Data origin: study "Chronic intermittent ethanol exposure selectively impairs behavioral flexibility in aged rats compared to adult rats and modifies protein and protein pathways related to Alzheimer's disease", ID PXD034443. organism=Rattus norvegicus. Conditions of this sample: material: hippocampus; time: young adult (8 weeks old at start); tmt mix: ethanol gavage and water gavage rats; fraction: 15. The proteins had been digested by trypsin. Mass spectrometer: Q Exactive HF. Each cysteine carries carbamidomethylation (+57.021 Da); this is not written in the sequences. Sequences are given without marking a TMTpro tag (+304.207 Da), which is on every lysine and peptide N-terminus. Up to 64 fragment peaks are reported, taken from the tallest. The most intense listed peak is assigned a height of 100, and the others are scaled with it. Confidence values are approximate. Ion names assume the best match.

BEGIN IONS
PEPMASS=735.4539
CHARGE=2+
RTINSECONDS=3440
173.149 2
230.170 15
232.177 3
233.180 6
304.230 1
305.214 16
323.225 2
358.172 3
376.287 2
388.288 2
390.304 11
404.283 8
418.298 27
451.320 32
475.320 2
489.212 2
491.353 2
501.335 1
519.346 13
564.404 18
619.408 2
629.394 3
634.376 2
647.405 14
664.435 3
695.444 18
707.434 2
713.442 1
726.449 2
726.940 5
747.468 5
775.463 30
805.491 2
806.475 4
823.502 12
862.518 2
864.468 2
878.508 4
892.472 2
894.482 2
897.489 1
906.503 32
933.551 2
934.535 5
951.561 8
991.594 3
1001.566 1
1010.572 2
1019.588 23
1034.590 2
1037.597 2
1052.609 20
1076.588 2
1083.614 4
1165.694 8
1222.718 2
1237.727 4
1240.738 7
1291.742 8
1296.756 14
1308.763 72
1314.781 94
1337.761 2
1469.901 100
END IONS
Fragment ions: [(451.320, "y1"), (564.404, "y2"), (695.444, "y3"), (823.502, "y4"), (951.561, "y5"), (1052.609, "y6"), (418.298, "b1"), (519.346, "b2"), (647.405, "b3"), (775.463, "b4"), (906.503, "b5"), (1019.588, "b6"), (805.491, "y4-H2O"), (806.475, "y4-NH3"), (934.535, "y5-NH3"), (1034.590, "y6-H2O"), (501.335, "b2-H2O"), (629.394, "b3-H2O"), (390.304, "a1"), (491.353, "a2"), (619.408, "a3"), (747.468, "a4"), (878.508, "a5"), (991.594, "a6"), (726.449, "precursor-H2O++"), (726.940, "precursor-NH3++"), (1469.901, "precursor"), (358.172, "internal-TQQ"), (489.212, "internal-TQQM"), (305.214, "whole tag")]
Plausible peptides:
1) LTQQMIK - confident
Modified residues: only the fixed ones
Formula: C53[13C]14H118N12[15N]4O17S
Bond coverage: 6 of 6
Source protein: Rho-associated protein kinase 2 (Rock2, Q62868)
Position in protein: 1077-1083
Protein's organism: Rattus norvegicus
Measured neutral mass: 1468.893 Da
Order not shown by the fragments: none